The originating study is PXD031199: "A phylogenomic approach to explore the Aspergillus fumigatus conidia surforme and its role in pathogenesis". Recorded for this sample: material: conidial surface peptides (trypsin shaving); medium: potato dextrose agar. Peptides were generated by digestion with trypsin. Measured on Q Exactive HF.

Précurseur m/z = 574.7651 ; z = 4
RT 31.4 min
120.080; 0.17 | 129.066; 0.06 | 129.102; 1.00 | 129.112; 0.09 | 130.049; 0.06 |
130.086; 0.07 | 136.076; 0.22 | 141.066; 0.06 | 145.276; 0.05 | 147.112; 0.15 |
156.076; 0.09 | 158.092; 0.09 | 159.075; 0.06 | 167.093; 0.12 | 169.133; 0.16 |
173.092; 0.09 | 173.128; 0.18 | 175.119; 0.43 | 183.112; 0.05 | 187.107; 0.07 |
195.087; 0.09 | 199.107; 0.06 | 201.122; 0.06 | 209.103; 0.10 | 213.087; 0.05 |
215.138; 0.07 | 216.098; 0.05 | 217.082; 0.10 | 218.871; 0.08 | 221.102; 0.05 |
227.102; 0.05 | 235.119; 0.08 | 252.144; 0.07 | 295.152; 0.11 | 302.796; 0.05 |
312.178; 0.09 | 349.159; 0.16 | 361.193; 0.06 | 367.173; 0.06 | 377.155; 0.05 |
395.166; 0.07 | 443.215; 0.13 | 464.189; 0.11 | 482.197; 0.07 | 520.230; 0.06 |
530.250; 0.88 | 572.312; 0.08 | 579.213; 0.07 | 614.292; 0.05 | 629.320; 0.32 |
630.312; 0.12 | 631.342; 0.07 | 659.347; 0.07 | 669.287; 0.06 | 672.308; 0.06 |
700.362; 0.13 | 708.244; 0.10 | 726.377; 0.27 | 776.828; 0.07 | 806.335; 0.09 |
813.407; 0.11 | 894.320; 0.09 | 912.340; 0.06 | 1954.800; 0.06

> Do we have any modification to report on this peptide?
None to report.

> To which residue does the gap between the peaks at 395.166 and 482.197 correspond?
The spacing of 87.031 matches serine (S), whose residue mass is 87.032.

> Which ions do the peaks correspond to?
175.12: y1 | 312.18: y2 | 443.22: y3 | 530.25: y4 | 629.32: y5 | 726.38: y6 | 813.41: y7 | 395.17: b4 | 482.20: b5 | 912.34: b9 | 158.09: y1-NH3 | 295.15: y2-NH3 | 377.16: b4-H2O | 464.19: b5-H2O | 579.21: b6-H2O | 708.24: b7-H2O | 894.32: b9-H2O | 669.29: b13-H2O^2+ | 776.83: b15-H2O^2+ | 173.09: a2 | 367.17: a4 | 129.07: int AG | 167.09: int GH-CO | 187.11: int SV | 195.09: int GH | 216.10: int QS | 217.08: int DT | 129.11: imm R

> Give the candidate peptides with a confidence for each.
EAGHSDEADTRSVQSPVSMHR (99%)

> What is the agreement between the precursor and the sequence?
Referenced to the computed m/z of 574.7647, the error is +0.6 ppm.

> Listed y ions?
y1, y2, y3, y4, y5, y6 and y7.